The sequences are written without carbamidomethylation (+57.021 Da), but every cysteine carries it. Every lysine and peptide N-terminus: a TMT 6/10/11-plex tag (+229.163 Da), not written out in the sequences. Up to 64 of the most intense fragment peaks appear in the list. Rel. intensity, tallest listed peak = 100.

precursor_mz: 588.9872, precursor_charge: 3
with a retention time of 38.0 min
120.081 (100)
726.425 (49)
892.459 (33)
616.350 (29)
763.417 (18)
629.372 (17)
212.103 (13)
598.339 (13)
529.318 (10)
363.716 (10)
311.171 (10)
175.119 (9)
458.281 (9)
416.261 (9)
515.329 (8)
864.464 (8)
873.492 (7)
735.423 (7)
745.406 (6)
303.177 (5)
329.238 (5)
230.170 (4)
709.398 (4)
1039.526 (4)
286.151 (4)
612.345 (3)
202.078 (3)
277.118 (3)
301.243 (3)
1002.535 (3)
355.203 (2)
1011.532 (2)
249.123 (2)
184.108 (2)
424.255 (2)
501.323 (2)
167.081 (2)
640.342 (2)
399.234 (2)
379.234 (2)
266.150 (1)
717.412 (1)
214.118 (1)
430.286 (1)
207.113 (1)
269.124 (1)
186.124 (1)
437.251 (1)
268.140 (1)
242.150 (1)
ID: VEASFEFPNVIQR (confident, 99%)
Modified residues: only the fixed ones
Formula: C78[13C]4H126N19[15N]O23
Calculated monoisotopic mass: 1763.9409 Da
Precursor error: -0.7 ppm
Share of listed intensity explained: 97%
Observed mass: 1763.940 Da
Order taken from the database: none
Peaks accounted for:
immonium F: 120.08
y1+: 175.12
int(PN-CO): 184.11
int(NV-CO): 186.12
int(PN): 212.10
int(NV): 214.12
intact tag: 230.17
int(IQ): 242.15
int(FE-CO): 249.12
int(FE): 277.12
y2-NH3+: 286.15
a1+: 301.24
y2+: 303.18
int(PNV): 311.17
b1+: 329.24
y6-NH3++: 355.20
y6++: 363.72
y3-NH3+: 399.23
y3+: 416.26
int(PNVI): 424.26
a2+: 430.29
y7++: 437.25
b2+: 458.28
a3+: 501.32
y4+: 515.33
b3+: 529.32
b4-H2O+: 598.34
y5-NH3+: 612.35
b4+: 616.35
y5+: 629.37
y6-NH3+: 709.40
y6+: 726.43
a5+: 735.42
b5-H2O+: 745.41
b5+: 763.42
a6+: 864.46
y7+: 873.49
b6+: 892.46
y8+: 1002.54
a7+: 1011.53
b7+: 1039.53

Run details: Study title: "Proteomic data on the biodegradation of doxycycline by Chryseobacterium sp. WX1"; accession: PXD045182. Material from Chryseobacterium sp. P567 was analysed. Conditions of this sample: strain: WX1; material: cells; time: 24 h; medium: doxycycline degradation medium. Proteolysis: trypsin. The peptide ions were fragmented by HCD; the mass spectrometer was Orbitrap Exploris 480.